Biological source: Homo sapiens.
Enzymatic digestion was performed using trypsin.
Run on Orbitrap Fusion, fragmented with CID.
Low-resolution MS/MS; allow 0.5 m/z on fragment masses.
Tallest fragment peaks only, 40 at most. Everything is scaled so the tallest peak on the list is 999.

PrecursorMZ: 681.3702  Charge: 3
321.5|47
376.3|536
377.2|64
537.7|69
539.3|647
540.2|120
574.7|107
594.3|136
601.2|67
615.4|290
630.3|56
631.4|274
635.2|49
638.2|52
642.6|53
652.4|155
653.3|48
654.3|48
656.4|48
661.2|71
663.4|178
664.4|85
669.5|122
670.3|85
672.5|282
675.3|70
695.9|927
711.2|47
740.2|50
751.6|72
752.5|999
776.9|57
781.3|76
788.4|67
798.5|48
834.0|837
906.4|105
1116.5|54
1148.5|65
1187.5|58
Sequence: [TMT6plex]-FEPTWEELELYK[TMT6plex] [almost certain]
Modifications: a TMT 6/10/11-plex tag on the N-terminus and a TMT 6/10/11-plex tag on K12; Molecular formula: C92[13C]8H146N16[15N]2O27; Intensity explained: 55%; Backbone bonds with an ion: 5 of 11; Protein match: GDP-fucose protein O-fucosyltransferase 2 (POFUT2, Q9Y2G5); Location: 352-363; Species: Homo sapiens; Measured neutral mass: 2041.089 Da; Stretches of unproven order: F1-E7
Peak assignments:
m/z 376.3: y1 +K[TMT6plex]
m/z 539.3: y2 +Y
m/z 652.4: y3 +L
m/z 1148.5: b7
m/z 574.7: b7++
m/z 631.4: b8++ +L
m/z 695.9: b9++ +E
m/z 752.5: b10++ +L
m/z 675.3: precursor-H2O+++
m/z 540.2: y2 iso1
m/z 653.3: y3 iso1